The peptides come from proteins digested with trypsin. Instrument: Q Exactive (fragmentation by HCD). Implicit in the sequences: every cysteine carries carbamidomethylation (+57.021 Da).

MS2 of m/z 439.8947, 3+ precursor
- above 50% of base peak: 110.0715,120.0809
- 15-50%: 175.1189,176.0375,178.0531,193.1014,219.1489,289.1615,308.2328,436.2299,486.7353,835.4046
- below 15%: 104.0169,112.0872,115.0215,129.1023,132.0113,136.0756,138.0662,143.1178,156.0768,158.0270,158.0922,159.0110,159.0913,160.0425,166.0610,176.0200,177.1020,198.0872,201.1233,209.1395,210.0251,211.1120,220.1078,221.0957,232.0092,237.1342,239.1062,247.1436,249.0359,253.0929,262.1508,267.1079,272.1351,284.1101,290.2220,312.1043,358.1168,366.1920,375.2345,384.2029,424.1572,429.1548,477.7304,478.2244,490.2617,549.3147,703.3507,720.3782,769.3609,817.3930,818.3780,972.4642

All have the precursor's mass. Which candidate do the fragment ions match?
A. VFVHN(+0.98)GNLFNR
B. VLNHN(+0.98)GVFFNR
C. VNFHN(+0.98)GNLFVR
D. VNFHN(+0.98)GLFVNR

A
Count the b and y ions that match: 10 for A, 3 for B, 1 for C and 2 for D.

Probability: 99%
Peak identities: 110.07 = Imm-H; 112.09 = Imm-R-NH3; 120.08 = Imm-F; 158.09 = y1-NH3; 175.12 = y1; 209.14 = int VH-CO; 219.15 = a2; 237.13 = int VH; 247.14 = b2; 253.09 = int HN(+0.98); 272.14 = y2-NH3; 289.16 = y2; 384.20 = int FVH; 424.16 = int HN(+0.98)GN; 436.23 = y3; 478.22 = y8-NH3++; 486.74 = y8++; 549.31 = y4; 703.35 = y6-NH3; 720.38 = y6; 769.36 = b7; 818.38 = y7-NH3; 835.40 = y7; 972.46 = y8